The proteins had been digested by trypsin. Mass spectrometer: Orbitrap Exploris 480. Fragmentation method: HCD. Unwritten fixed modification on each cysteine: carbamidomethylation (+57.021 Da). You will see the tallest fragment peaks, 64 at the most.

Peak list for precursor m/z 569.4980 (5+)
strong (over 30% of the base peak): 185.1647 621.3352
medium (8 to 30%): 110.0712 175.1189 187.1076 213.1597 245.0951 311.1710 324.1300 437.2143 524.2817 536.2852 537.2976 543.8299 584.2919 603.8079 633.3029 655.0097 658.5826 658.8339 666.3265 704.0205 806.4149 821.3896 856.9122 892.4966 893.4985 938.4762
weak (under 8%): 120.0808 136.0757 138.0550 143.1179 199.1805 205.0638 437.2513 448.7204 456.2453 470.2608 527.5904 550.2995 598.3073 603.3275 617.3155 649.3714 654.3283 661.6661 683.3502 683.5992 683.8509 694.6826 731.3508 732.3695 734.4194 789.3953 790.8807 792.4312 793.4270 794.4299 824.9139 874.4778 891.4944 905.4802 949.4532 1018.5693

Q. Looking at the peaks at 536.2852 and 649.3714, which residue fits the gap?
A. Peak-to-peak difference 113.0862; matches leucine or isoleucine (L/I), residue mass 113.0841.

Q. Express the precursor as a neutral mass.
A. Evaluating 5 × (m/z − 1.00728) gives 2842.454 Da.

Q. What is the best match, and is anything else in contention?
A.
  LVADHLIAANLAGHDSHGIGM[+15.9949]IPSYVR [0.99]

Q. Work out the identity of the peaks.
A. 110.0712 imm. H, 136.0757 imm. Y, 175.1189 y1, 185.1647 a2, 205.0638 internal-GM[+15.9949], 213.1597 b2, 311.1710 y5(2+), 324.1300 internal-ADH, 437.2143 internal-ADHL, 437.2513 y3, 524.2817 y4, 536.2852 b5, 598.3073 b18(3+), 603.3275 y5-H2O, 621.3352 y5, 649.3714 b6, 655.0097 b20(3+), 694.6826 y20(3+), 704.0205 b21(3+), 732.3695 y21(3+), 734.4194 y6, 789.3953 y15-CH4SO(2+), 821.3896 y15(2+), 824.9139 y16-CH4SO(2+), 856.9122 y16(2+), 874.4778 y8-CH4SO, 938.4762 y8, 1018.5693 b10

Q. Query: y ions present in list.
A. y1, y3, y4, y5, y6, y8, y15, y16, y20 and y21.

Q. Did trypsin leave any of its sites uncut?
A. It has none.

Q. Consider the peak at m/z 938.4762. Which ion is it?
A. It is y8 at m/z 938.4762: the last 8 residues (GMIPSYVR), charge 1+.

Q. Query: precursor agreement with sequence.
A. The calculated value is m/z 569.4982, and the resulting error is -0.4 ppm.